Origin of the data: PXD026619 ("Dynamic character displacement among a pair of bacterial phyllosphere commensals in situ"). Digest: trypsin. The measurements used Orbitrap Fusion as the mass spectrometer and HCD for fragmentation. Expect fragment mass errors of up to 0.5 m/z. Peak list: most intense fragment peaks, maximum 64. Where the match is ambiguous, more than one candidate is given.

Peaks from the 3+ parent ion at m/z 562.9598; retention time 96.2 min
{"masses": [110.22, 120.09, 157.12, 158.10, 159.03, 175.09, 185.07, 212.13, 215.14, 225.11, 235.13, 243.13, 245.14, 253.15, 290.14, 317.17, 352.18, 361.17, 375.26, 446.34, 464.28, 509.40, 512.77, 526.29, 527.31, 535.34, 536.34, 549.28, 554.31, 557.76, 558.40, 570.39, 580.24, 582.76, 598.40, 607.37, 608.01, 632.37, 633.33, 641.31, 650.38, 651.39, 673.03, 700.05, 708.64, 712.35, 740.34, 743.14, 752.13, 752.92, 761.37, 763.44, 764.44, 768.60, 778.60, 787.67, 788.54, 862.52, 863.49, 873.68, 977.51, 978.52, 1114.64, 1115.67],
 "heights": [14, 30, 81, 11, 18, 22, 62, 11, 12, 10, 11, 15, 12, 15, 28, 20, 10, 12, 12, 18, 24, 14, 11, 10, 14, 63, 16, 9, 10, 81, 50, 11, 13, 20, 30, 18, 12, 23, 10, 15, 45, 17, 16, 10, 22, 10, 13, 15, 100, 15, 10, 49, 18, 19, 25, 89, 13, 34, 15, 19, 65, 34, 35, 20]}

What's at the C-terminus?
It is arginine (R).

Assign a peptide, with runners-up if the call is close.
IASAMVHDVLDAFAAR
Chance of being right: 0.99

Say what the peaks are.
110.22 = imm(H) | 120.09 = imm(F) | 157.12 = a2 or y1-18 | 175.09 = y1 | 185.07 = b2 | 317.17 = y3 | 446.34 = y4-18 or a5 | 464.28 = y4 | 535.34 = y5 | 536.34 = y5 isotope | 557.76 = y10^2 | 607.37 = y11^2 | 632.37 = y6-18 | 650.38 = y6 | 651.39 = y6 isotope | 673.03 = y12^2 | 708.64 = y13^2 | 712.35 = b14-18^2 | 752.13 = y14^2 | 763.44 = y7 | 764.44 = y7 isotope | 778.60 = y15-18^2 | 787.67 = y15^2 | 862.52 = y8 | 863.49 = y8 isotope | 977.51 = y9 | 978.52 = y9 isotope | 1114.64 = y10 | 1115.67 = y10 isotope